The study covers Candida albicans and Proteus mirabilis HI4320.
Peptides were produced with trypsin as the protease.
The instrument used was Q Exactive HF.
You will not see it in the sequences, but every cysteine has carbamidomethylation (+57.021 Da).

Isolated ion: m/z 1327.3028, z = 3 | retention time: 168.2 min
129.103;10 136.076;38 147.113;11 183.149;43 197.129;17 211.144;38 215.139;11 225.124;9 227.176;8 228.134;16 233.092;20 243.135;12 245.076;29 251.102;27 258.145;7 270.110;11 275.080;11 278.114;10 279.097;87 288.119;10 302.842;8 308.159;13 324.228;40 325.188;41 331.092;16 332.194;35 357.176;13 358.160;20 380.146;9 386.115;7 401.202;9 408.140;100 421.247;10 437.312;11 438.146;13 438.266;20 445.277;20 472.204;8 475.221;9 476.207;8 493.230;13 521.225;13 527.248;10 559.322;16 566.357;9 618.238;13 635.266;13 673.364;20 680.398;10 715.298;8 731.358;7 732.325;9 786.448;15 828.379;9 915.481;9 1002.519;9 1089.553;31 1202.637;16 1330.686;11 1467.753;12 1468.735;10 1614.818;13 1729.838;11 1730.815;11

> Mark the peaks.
{"129.10": "y1-H2O", "136.08": "imm(Y)", "147.11": "y1", "183.15": "internal PI-CO", "211.14": "internal PI", "215.14": "internal EI-CO", "225.12": "internal EI-H2O", "227.18": "internal IL", "228.13": "internal IN", "243.14": "internal EI", "245.08": "internal DE", "251.10": "a2", "258.15": "y2-NH3", "275.08": "internal NC", "279.10": "b2", "324.23": "internal PIL", "325.19": "internal INP", "332.19": "y3", "357.18": "internal EIN", "358.16": "internal DEI", "380.15": "a3", "408.14": "b3", "437.31": "internal PILL", "438.15": "internal NCY", "445.28": "y4", "472.20": "internal DEIN", "493.23": "a4", "521.23": "b4", "559.32": "y5", "566.36": "internal PILLE", "618.24": "b5-NH3", "635.27": "b5", "673.36": "y6", "680.40": "internal PILLEN", "715.30": "b6-NH3", "732.33": "b6", "786.45": "y7", "828.38": "b7-NH3", "915.48": "y8", "1002.52": "y9", "1089.55": "y10", "1202.64": "y11", "1330.69": "y12", "1467.75": "y13", "1614.82": "y14", "1729.84": "y15"}

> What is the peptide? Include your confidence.
YDEINPILLENCYVSENAIDFHQISSELNNLGQK
Confidence in the match: very high